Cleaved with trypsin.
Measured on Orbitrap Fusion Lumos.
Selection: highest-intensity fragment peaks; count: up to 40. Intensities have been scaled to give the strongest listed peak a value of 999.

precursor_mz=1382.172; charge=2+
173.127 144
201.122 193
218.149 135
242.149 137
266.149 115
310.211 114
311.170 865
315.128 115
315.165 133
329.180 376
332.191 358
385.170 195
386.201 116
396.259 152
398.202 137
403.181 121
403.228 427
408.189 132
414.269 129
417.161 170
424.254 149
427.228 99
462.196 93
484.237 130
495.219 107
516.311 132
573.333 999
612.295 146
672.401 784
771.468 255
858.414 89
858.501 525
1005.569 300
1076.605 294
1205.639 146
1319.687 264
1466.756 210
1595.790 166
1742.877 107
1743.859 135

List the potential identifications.
AGISISDVDYFEFNEAFSVVGLANAK
ID confidence: near certain
Other possibilities: none in contention

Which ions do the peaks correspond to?
y2-NH3 201.122 | y2 218.149 | b3 242.149 | b4-H2O 311.170 | int(NEA) 315.128 | y3-NH3 315.165 | b4 329.180 | y3 332.191 | y4-NH3 386.201 | int(SISD) 403.181 | y4 403.228 | int(SDVD) 417.161 | b5-H2O 424.254 | int(FNEA) 462.196 | y5 516.311 | y6 573.333 | y7 672.401 | y8 771.468 | b9 858.414 | y9 858.501 | y10 1005.569 | y11 1076.605 | y12 1205.639 | y13 1319.687 | y14 1466.756 | y15 1595.790 | y16 1742.877

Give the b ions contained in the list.
b3, b4 and b9.

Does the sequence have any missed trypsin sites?
No missed sites.

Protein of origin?
acetyl-CoA C-acetyltransferase (Fjoh_4612, A5FB08), residues 303 to 328.

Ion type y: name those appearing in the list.
y2, y3, y4, y5, y6, y7, y8, y9, y10, y11, y12, y13, y14, y15 and y16.